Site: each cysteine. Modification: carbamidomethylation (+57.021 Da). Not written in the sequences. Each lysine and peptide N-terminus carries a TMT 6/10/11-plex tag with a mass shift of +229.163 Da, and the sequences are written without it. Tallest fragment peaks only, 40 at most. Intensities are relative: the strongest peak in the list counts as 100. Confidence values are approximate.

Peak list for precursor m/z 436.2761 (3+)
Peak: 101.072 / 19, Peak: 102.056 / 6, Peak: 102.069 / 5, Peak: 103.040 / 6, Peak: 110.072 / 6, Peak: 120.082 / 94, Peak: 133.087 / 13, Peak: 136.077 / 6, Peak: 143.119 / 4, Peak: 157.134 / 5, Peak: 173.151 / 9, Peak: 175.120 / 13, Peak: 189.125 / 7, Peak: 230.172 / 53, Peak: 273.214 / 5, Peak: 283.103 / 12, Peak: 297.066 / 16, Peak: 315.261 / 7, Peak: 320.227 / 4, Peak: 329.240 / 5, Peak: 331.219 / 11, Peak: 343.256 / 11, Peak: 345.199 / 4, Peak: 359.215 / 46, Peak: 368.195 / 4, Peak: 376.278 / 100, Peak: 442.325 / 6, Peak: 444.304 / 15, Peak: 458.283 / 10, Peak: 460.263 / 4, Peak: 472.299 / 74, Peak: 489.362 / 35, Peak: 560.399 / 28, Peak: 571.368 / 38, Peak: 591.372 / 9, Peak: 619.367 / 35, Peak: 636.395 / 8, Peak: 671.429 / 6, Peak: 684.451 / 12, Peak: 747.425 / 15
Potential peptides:
- ELFQAIK | confident
Modifications: only the fixed ones | Elemental formula: C56[13C]8H105N11[15N]2O15 | Monoisotopic mass: 1305.8062 Da | Precursor mass error: +0.2 ppm | Share of listed intensity explained: 72% | Bonds covered: 6 of 6 | Observed mass: 1305.806 Da | Stretches of unproven order: none
Fragment matches:
- 101.072: imm. Q
- 102.056: imm. E
- 120.082: imm. F
- 230.172: intact tag
- 331.219: a1
- 359.215: b1
- 376.278: y1
- 444.304: a2
- 472.299: b2
- 489.362: y2
- 560.399: y3
- 591.372: a3
- 619.367: b3
- 671.429: y4-NH3
- 747.425: b4

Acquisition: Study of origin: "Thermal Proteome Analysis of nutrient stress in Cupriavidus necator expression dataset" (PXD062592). Taxonomy: Cupriavidus necator H16. Sample conditions: strain: H16; material: cells. Digestion was done with trypsin. MS instrument: Q Exactive. These are deconvoluted peaks, so an ion of higher charge, the precursor included, can appear at its 1+ m/z.